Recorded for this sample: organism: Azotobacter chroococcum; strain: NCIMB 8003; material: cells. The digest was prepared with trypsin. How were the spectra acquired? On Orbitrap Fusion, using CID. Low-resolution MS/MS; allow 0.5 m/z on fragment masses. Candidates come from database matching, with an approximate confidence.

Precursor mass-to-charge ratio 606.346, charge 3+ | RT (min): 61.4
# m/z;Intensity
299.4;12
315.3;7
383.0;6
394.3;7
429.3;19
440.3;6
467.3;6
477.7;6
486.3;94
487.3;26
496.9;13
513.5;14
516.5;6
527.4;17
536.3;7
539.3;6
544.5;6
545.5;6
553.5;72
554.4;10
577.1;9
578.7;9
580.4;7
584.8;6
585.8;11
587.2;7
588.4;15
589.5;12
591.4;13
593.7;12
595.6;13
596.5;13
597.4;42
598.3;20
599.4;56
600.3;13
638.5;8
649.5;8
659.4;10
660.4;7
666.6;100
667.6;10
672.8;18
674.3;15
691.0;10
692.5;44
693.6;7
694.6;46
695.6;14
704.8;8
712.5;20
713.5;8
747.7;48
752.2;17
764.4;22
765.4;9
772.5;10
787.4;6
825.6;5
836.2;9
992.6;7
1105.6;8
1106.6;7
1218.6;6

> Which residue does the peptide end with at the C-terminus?
K, that is, lysine.

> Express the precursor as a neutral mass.
Applying (m/z − 1.00728) × 3 yields 1816.016 Da.

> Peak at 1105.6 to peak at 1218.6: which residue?
The gap is 113.0, which matches leucine or isoleucine (L/I), residue mass 113.1.

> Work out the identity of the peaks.
y3 +PAK at 315.3, y4 +N at 429.3, y5 +G at 486.3, y6 +I at 599.4, y7 +L at 712.5, y8 +L at 825.6, y10^2 +VE at 527.4, b3 +FYR at 467.3, b6 +PAE at 764.4, b6^2 at 383.0, b8 +VE at 992.6, b8^2 at 496.9, b9 +L at 1105.6, b9^2 at 553.5, b10 +L at 1218.6, b11^2 +I at 666.6, b13^2 +GN at 752.2, b15^2 +PA at 836.2, y7-H2O at 694.6, b9-H2O^2 at 544.5, a4 at 536.3, y5 M+1 at 487.3, y6 M+1 at 600.3, y7-H2O M+1 at 695.6, y7 M+1 at 713.5, b6 M+1 at 765.4, b9 M+1 at 1106.6

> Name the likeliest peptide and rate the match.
{"FYRPAEVELLIGNPAK": "almost certain, 99%"}

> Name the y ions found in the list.
y3, y4, y5, y6, y7, y8 and y10.